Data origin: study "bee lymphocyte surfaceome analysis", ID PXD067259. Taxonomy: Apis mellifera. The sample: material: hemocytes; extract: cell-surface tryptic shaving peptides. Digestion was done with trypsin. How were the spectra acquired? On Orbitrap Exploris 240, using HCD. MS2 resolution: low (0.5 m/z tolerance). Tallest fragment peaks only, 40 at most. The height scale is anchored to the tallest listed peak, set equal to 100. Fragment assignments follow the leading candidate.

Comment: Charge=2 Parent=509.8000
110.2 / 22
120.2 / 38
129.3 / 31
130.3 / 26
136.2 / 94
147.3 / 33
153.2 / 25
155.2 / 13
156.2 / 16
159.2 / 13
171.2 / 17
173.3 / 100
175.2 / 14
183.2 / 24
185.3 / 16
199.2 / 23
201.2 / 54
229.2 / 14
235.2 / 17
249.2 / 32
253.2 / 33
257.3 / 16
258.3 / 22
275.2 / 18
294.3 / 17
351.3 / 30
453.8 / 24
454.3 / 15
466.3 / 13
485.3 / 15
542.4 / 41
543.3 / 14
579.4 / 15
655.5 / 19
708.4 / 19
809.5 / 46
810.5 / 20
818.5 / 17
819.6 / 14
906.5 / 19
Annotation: 173.3 (a2); 136.2 (immonium Y); 201.2 (b2); 542.4 (y5); 147.3 (y1); 129.3 (y1-H2O); 183.2 (b2-H2O); 258.3 (y2-NH3); 655.5 (y6); 275.2 (y2); 818.5 (y7); 257.3 (y2-H2O); 485.3 (y4); 543.3 (y5+i); 466.3 (y8^2)
Possible peptides:
1. SLYLGPIQK [firm, 99%]
Formula: C48H79N11O13
Monoisotopic mass: 1017.5859 Da
Backbone bonds with an ion: 7 of 8
Organism: Apis mellifera